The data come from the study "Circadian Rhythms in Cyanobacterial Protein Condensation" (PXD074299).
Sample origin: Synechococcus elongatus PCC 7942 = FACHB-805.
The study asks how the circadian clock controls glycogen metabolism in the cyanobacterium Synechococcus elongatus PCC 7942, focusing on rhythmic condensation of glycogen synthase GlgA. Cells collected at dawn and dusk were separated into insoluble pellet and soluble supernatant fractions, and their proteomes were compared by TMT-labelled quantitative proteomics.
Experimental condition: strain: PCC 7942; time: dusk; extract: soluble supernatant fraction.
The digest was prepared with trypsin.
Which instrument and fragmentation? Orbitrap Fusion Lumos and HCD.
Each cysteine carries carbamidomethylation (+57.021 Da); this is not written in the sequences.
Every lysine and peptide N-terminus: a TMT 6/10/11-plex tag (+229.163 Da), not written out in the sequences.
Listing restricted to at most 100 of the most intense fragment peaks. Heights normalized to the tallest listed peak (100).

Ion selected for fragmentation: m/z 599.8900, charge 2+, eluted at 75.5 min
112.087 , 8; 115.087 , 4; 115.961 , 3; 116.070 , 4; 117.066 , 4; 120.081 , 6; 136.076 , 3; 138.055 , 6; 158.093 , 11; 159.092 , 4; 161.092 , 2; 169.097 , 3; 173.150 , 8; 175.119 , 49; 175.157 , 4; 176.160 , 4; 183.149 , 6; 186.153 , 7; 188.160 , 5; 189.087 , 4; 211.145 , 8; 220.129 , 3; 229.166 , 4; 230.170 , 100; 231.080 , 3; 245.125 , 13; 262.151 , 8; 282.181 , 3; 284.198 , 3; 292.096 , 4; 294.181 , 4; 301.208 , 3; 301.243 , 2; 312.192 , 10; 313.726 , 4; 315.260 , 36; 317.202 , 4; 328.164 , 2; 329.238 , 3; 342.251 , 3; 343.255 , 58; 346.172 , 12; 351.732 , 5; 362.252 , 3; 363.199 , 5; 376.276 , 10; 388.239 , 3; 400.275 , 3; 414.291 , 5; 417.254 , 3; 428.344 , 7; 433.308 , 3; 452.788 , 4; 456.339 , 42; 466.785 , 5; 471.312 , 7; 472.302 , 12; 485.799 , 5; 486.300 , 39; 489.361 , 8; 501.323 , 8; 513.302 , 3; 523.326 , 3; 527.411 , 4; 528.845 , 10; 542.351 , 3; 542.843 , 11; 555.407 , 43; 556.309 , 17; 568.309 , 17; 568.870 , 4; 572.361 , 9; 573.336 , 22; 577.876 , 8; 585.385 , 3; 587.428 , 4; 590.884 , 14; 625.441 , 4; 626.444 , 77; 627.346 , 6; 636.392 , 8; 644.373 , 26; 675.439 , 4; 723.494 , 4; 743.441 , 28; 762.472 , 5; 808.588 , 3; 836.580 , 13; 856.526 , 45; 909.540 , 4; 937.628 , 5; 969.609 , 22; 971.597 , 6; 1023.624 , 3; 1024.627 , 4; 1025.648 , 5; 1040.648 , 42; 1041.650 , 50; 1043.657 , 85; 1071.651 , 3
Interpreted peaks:
y1 +R	175.119
y2 +S	262.151
y3 +T	363.199
y5 +PL	573.336
y6 +A	644.373
y7 +V	743.441
y8 +L	856.526
b1 +L	343.255
b2 +L	456.339
b3 +V	555.407
b4 +A	626.444
b5 +P	723.494
b6 +L	836.580
b7 +T	937.628
y1-17	158.093
y2-17	245.125
y3-17	346.172
y5-17	556.309
y6-17	627.346
a1	315.260
a2	428.344
a3	527.411
a6	808.588
precursor-18(2+)	590.884
int TS-28	161.092
int AP	169.097
int PL-28	183.149
int TS	189.087
int PL	211.145
int APL	282.181
int LVA	284.198
int PLT-18	294.181
int PLT	312.192
immonium R-17	112.087
whole tag	230.170
Top candidate: LLVAPLTSR
Estimated confidence: 0.99
Chemical formula: C52[13C]4H100N13[15N]O14 | Calculated monoisotopic mass: 1197.7648 Da | Bond coverage: 8 of 8 | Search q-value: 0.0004 | Observed mass: 1197.765 Da | Order taken from the database: none